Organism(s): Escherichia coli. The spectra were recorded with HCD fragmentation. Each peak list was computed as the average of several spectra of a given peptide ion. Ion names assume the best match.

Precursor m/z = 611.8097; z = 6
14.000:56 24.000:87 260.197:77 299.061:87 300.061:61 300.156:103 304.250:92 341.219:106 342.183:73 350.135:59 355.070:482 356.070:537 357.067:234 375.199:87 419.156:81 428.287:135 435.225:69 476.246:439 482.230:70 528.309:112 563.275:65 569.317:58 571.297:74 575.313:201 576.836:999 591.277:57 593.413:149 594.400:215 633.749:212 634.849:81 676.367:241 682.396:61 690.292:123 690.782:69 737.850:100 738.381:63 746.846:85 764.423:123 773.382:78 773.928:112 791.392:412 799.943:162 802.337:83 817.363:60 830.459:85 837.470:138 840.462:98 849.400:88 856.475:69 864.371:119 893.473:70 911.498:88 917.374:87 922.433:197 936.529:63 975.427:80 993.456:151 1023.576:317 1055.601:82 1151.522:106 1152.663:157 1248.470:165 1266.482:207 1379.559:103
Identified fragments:
y2 +LK: 260.20
y4 +PA: 428.29
y8: 830.46
y10 +PK: 1055.60
y10(2+): 528.31
y11 +P: 1152.66
y11(2+): 576.84
y14(2+) +FLD: 764.42
y15(2+) +A: 799.94
y16(2+) +I: 856.48
b11: 1266.48
b11(2+): 633.75
b12 +L: 1379.56
b12(2+): 690.29
b7-18: 802.34
b8-18: 917.37
b11-18: 1248.47
int LEG: 300.16
int EGY: 350.14
b12(2+)+i: 690.78
Peptide: EGDYQRADESDLILEGYIAFLDPPKETTAPALK (fairly high)
Mods: none | Elemental formula: C164H253N39O56 | Calculated mass: 3664.8148 Da